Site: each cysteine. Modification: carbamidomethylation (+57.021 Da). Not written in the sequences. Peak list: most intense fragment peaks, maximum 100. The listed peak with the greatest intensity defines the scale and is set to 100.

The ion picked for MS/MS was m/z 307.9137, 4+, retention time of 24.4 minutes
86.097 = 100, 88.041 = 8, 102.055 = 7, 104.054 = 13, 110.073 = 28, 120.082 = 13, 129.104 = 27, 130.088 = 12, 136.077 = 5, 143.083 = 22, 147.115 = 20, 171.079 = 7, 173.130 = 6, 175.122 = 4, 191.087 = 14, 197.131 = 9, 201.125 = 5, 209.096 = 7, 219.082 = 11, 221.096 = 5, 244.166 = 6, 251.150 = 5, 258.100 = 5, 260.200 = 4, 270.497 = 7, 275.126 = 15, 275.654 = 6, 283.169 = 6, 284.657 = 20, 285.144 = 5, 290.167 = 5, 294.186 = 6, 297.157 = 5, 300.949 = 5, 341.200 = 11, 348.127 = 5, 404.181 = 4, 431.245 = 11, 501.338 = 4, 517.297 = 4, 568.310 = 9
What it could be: {"SMESLIHHFK": "99%"}
Precursor error: +15.2 ppm; Intensity explained: 71%; Bond coverage: 7 of 9; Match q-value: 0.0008; Protein's organism: Homo sapiens; Termini: one end was not made by the enzyme; Order taken from the database: S1-M2, S4-L5
Fragment annotation:
mz,ion
86.097,imm. L/I
102.055,imm. E
104.054,imm. M
110.073,imm. H
120.082,imm. F
129.104,y1-H2O
130.088,y1-NH3
147.115,y1
173.130,internal SL-CO
191.087,a2
201.125,internal SL
219.082,b2
275.126,internal HH
284.657,y4^2+
294.186,y2
341.200,y5^2+
348.127,b3
431.245,y3
568.310,y4

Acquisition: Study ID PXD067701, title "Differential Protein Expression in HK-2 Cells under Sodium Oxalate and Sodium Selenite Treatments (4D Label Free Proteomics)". This sample is of Homo sapiens origin. Recorded for this sample: strain: HK-2; material: cells; treatment: sodium oxalate. The digestion used trypsin. The instrument in this experiment was Q Exactive; ions were fragmented by HCD.